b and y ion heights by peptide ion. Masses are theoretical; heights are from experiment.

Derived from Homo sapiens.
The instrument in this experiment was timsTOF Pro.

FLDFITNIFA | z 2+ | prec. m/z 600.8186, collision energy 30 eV
376.187/100 [b3], 636.339/51 [b5], 737.387/28 [b6], 851.430/34 [b7],
964.514/57 [b8]

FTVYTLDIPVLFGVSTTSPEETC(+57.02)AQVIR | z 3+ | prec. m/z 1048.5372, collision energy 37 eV
586.367/55 [y5], 601.795/52 [y10^2], 725.387/56 [b6], 789.875/100 [y14^2],
839.409/57 [y15^2], 840.414/34 [b7], 953.498/53 [b8], 1096.057/55 [y20^2],
1202.583/48 [y10], 1317.178/50 [y24^2]

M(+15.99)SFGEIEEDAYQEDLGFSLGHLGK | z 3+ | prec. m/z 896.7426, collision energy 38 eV
235.075/59 [b2], 317.218/53 [y3], 382.143/40 [b3], 439.165/29 [b4],
454.277/100 [y4], 458.256/89 [y9^2], 511.299/55 [y5], 514.798/78 [y10^2],
568.207/47 [b5], 572.311/86 [y11^2], 624.383/41 [y6], 636.833/75 [y12^2],
681.291/51 [b6], 700.862/48 [y13^2], 711.415/73 [y7], 782.394/49 [y14^2],
810.334/59 [b7], 817.912/55 [y15^2], 858.483/58 [y8], 875.426/76 [y16^2],
915.505/47 [y9], 939.376/20 [b8], 939.947/58 [y17^2], 1004.468/49 [y18^2],
1028.589/30 [y10], 1054.403/29 [b9], 1061.010/65 [y19^2], 1125.440/62 [b10],
1125.532/58 [y20^2], 1143.616/6 [y11], 1154.042/20 [y21^2], 1227.577/59 [y22^2],
1271.093/58 [y23^2], 1272.658/58 [y12], 1288.504/26 [b11]

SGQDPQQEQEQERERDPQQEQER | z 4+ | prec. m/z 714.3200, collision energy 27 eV
273.119/53 [b3], 388.146/100 [b4], 561.263/84 [y4], 613.258/78 [b6],
689.321/68 [y5], 914.433/52 [y7]

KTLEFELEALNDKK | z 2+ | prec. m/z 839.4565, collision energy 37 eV
390.235/13 [y3], 617.362/8 [y5], 619.345/100 [b5], 688.399/15 [y6],
817.441/19 [y7], 861.472/20 [b7], 930.525/2 [y8], 990.514/11 [b8],
1059.568/15 [y9], 1061.551/15 [b9], 1206.636/13 [y10], 1335.679/7 [y11],
1403.705/17 [b12]

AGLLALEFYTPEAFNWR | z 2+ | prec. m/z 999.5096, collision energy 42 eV
242.150/20 [b3], 355.234/24 [b4], 361.198/41 [y2], 426.271/52 [b5],
475.241/27 [y3], 539.355/35 [b6], 622.310/23 [y4], 668.398/100 [b7],
693.347/58 [y5], 815.466/52 [b8], 822.389/29 [y6], 919.442/54 [y7],
978.529/31 [b9], 1020.490/39 [y8], 1079.577/17 [b10], 1183.553/38 [y9],
1330.621/25 [y10], 1376.710/10 [b13]

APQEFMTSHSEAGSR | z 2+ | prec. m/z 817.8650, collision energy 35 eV
319.172/53 [y3], 390.210/19 [y4], 426.198/75 [b4], 573.267/52 [b5],
606.284/42 [y6], 704.307/54 [b6], 743.343/52 [y7], 805.355/16 [b7],
830.375/30 [y8], 892.387/63 [b8], 931.423/57 [y9], 1062.463/100 [y10],
1338.574/38 [y12]